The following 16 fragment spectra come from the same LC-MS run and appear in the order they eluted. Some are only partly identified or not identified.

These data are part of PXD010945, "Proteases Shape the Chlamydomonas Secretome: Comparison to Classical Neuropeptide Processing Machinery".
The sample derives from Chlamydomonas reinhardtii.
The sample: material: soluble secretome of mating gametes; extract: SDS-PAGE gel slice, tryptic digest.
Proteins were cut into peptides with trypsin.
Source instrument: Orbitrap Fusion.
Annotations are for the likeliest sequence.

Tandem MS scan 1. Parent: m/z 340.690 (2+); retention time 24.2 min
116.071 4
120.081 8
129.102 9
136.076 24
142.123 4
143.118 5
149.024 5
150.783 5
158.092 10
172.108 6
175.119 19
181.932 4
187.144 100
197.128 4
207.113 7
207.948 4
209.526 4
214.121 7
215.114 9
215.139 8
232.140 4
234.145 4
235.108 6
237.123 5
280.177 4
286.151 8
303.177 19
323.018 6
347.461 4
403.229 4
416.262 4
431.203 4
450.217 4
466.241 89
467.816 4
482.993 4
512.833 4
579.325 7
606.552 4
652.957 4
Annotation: nothing assigned
Candidate peptides: unassigned

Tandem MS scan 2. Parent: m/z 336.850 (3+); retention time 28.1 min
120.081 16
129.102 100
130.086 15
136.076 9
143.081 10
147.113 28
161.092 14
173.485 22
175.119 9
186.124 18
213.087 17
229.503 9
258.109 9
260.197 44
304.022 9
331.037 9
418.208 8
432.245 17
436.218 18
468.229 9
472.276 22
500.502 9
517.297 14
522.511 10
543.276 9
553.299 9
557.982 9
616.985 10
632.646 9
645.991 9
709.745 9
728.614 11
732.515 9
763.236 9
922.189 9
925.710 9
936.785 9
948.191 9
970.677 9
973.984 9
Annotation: nothing assigned
Candidate peptides: unidentified

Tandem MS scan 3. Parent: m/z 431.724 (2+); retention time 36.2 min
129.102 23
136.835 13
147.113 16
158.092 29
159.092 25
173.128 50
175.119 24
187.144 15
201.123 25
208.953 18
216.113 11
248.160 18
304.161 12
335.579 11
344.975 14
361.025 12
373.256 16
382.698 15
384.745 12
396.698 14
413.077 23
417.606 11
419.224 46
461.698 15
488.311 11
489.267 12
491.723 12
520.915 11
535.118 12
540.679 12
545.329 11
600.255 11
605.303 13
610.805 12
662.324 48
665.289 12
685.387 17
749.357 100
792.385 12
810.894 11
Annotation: nothing assigned
Candidate peptides: not identified

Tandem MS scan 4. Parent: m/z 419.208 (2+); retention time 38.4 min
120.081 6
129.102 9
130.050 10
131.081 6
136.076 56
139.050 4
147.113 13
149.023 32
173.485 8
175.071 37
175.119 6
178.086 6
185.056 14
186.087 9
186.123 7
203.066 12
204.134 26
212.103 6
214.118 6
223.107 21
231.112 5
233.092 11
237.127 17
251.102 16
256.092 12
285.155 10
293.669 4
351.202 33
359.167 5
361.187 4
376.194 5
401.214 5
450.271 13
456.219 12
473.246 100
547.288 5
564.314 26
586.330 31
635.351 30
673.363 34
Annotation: nothing assigned
Candidate peptides: unknown

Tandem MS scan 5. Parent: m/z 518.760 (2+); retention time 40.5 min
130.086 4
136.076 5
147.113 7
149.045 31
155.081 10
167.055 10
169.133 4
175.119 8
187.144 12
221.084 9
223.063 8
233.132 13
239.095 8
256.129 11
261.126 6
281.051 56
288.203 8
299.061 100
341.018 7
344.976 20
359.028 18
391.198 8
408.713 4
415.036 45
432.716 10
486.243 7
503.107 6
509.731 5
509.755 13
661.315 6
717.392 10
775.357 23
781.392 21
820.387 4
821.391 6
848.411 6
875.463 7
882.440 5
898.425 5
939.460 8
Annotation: nothing assigned
Candidate peptides: no confident match

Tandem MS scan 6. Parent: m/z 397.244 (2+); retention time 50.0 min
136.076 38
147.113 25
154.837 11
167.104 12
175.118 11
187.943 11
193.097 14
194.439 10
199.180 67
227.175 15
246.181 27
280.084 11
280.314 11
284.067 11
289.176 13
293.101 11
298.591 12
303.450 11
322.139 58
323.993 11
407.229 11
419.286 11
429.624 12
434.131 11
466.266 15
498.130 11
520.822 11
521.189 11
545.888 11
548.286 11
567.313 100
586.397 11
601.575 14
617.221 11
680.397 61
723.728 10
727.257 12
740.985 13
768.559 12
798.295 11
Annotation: 147.113: y1 +K, 246.181: y2 +V, 466.266: y4 +GY, 567.313: y5 +T, 680.397: y6 +L, 227.175: b2 +IL, 199.180: a2, 322.139: int. TGY, 136.076: imm. Y
Candidate peptides:
1. ILTGYVK | 0.90
PTMs: none
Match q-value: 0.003
From protein: Small ribosomal subunit protein uS17 N-terminal domain-containing protein (CHLRE_12g514500v5, A8JHC3)
Residues: 70-76

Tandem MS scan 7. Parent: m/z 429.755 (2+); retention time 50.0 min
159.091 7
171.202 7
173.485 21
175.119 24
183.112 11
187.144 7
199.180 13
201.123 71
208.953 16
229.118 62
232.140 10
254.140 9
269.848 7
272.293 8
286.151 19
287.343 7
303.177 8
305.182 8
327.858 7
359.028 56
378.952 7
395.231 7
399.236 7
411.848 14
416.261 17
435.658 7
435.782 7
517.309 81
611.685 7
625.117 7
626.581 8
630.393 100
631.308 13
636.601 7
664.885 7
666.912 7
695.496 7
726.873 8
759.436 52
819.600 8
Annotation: 175.119: y1 +R, 303.177: y2 +Q, 416.261: y3 +I, 517.309: y4 +T, 630.393: y5 +I, 759.436: y6 +E, 229.118: b2 +VE, 286.151: y2-NH3, 399.236: y3-NH3, 201.123: a2
Candidate peptides:
1. VEITIQR | 0.98
PTMs: none
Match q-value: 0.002

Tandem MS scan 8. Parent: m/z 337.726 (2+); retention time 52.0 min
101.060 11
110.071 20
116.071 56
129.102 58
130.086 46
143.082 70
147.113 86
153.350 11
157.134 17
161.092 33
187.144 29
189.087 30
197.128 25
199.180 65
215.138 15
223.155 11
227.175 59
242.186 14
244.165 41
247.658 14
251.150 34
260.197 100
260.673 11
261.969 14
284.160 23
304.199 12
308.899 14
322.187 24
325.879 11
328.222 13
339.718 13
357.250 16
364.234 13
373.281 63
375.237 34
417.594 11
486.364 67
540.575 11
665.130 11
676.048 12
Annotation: nothing assigned
Candidate peptides: unknown

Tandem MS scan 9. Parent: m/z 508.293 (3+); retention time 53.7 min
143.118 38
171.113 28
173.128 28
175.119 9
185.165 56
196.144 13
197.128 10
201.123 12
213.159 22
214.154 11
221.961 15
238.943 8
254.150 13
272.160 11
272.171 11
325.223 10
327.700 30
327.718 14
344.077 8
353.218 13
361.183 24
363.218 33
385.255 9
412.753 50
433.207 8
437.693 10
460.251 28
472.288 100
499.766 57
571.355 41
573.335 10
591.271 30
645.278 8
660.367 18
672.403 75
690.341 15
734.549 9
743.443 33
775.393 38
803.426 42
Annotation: nothing assigned
Candidate peptides: not identified
Several fragments fit a peptide of similar m/z: QLDSIVGER (2+, m/z 508.77): 175.119: y1, 361.183: y3, 460.251: y4, 573.335: y5, 660.367: y6, 775.393: y7

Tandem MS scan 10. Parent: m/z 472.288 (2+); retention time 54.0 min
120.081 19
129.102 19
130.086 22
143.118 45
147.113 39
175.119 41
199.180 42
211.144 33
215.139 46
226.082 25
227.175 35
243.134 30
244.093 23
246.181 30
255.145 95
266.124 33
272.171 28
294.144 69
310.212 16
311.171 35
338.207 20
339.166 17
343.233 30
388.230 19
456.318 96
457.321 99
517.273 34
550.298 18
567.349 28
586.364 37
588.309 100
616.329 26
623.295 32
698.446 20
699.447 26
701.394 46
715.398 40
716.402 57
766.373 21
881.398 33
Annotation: nothing assigned
Candidate peptides: unknown

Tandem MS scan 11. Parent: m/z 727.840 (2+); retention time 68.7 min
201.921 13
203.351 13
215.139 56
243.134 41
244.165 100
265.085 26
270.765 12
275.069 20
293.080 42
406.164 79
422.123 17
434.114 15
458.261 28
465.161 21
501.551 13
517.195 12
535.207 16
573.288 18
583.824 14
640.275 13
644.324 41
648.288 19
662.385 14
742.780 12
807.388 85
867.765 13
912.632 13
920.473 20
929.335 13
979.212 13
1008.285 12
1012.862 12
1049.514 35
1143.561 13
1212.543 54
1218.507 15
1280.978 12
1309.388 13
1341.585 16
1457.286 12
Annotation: nothing assigned
Candidate peptides: no peptide assigned

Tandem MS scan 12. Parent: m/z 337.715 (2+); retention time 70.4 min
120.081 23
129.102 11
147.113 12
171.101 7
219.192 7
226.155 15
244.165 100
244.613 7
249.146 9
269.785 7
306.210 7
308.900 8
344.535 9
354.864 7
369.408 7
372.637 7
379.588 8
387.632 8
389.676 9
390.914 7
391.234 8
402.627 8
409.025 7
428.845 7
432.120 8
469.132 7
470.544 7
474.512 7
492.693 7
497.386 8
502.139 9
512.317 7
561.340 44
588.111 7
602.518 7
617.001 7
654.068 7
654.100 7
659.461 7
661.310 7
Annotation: nothing assigned
Candidate peptides: none found

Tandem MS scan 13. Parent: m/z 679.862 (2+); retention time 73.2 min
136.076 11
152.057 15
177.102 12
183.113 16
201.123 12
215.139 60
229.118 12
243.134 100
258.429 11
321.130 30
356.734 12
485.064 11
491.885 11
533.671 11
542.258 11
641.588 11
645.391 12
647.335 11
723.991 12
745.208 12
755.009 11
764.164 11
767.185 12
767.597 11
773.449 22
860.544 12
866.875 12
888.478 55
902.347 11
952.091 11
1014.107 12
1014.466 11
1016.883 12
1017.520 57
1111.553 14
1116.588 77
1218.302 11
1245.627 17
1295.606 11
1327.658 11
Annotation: nothing assigned
Candidate peptides: none found

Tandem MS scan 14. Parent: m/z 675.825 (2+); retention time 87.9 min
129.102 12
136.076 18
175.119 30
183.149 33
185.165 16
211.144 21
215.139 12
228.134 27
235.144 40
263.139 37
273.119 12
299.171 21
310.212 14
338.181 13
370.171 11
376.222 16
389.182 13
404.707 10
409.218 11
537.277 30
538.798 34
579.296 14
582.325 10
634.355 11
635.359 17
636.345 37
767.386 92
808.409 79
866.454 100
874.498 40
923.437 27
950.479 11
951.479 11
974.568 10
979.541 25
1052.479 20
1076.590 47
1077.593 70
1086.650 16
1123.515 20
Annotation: nothing assigned
Candidate peptides: unknown
Several fragments fit a peptide of similar m/z: ASNPLVMVQAYR (2+, m/z 674.85): 175.119: y1, 273.119: b3, 338.181: y2, 370.171: b4, 409.218: y3, 537.277: y4, 582.325: b6, 636.345: y5, 767.386: y6, 866.454: y7, 979.541: y8, 1076.590: y9

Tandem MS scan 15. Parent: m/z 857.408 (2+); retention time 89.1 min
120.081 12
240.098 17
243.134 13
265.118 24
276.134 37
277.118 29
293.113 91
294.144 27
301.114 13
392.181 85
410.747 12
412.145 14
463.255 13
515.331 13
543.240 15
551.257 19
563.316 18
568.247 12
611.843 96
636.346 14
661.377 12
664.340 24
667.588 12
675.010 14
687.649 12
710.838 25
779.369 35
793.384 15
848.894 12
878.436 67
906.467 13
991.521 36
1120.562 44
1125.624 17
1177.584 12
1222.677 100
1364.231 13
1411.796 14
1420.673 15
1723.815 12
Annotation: nothing assigned
Candidate peptides: none found

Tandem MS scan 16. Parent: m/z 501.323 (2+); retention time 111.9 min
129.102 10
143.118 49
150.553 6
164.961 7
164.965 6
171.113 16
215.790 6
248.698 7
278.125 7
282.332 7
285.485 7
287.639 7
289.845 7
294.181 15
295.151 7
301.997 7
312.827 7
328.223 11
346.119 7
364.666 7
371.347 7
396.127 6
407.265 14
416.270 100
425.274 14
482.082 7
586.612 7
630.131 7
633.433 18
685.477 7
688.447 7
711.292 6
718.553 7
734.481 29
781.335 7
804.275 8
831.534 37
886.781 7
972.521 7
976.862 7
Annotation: nothing assigned
Candidate peptides: no peptide assigned